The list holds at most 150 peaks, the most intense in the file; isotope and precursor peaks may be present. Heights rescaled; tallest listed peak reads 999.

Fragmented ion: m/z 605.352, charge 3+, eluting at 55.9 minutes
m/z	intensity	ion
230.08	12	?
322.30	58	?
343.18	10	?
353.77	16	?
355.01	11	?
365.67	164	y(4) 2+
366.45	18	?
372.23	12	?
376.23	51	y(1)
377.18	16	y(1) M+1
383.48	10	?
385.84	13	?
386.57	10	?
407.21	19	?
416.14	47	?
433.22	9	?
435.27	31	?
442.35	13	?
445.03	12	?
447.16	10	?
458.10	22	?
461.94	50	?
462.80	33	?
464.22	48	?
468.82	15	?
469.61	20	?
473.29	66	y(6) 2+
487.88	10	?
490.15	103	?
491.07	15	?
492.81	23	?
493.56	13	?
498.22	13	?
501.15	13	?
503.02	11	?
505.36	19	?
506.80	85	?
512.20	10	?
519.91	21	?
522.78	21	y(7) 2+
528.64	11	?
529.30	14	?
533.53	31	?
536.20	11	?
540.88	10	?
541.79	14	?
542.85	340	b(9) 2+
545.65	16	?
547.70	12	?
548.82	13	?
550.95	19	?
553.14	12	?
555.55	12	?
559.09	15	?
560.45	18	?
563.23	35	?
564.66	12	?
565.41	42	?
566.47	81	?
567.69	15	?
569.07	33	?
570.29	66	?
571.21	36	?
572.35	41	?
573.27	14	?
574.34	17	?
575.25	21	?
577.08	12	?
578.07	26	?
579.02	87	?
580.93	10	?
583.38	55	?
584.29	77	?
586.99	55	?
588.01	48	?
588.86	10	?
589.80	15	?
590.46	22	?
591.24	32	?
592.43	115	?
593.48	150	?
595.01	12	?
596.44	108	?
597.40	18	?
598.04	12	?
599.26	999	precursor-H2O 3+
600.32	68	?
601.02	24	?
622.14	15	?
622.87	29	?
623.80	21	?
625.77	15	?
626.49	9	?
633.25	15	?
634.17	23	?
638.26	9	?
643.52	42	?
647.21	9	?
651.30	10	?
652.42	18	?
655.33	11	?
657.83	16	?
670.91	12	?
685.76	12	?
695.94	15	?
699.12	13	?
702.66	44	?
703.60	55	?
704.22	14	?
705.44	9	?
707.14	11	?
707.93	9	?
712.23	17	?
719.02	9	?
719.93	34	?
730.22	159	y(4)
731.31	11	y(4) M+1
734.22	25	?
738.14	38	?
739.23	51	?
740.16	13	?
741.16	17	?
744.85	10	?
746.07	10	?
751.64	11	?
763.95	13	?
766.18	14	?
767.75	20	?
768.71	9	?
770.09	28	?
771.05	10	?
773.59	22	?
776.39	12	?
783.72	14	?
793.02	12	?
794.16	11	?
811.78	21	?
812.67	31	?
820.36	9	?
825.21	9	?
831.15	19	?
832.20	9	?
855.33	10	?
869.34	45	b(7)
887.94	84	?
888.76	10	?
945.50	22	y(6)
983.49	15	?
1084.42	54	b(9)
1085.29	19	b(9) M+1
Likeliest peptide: [TMT6plex]-LELGGAVNTPQEK[TMT6plex]
Certainty: 0.99
Alternative assignments: none close
Mods: a TMT 6/10/11-plex tag on the N-terminus and a TMT 6/10/11-plex tag on K13 | Explained intensity: 36% | Backbone bonds with an ion: 4 of 12 | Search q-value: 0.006 | Species: Mus musculus | Observed mass: 1813.034 Da | Residues whose order the peaks leave open: L1-A6, N8-T9, P10-E12

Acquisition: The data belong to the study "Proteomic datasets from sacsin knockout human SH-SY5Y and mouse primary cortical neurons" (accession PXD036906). The sample originates from Mus musculus. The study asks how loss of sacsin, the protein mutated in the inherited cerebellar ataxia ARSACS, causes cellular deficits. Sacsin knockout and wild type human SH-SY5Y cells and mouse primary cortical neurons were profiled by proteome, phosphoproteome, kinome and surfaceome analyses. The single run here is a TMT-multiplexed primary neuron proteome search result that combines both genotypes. Digestion of the proteins employed trypsin. Fragment ions were generated by CID. Fragment m/z values are accurate only to about 0.5.